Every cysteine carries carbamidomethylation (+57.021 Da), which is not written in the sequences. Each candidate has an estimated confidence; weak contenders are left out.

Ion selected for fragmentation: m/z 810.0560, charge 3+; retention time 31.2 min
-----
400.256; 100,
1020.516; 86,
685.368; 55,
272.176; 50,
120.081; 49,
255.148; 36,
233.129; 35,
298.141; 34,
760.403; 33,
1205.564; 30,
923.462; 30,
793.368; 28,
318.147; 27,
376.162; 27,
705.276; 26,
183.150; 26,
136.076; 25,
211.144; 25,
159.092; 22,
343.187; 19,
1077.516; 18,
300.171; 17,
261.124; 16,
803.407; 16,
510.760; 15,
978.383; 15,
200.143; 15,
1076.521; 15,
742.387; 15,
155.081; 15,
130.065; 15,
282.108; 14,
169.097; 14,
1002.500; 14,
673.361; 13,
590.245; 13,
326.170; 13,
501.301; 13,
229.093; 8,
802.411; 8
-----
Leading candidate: WLPAEYEDGFSLPYGW[Oxidation]TPGVK 0.40
Annotation:
400.256 y4
1020.516 y9
685.368 y6-H2O
272.176 a2
120.081 Imm-F
233.129 PY-CO internal
298.141 PAE internal
760.403 y7
923.462 y8
318.147 PYG internal
705.276 PAEYED internal
183.150 LP-CO internal
136.076 Imm-Y
211.144 LP internal
159.092 Imm-W
343.187 y6-H2O++
300.171 b2
261.124 PY internal
510.760 y9++
742.387 y7-H2O
155.081 PG internal
169.097 PA internal
1002.500 y9-H2O
590.245 PAEYE internal
501.301 y5

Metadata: The sample was prepared from Homo sapiens. Recorded for this sample: material: sputum. Cleaved with trypsin. Note that the instrument was Q Exactive HF.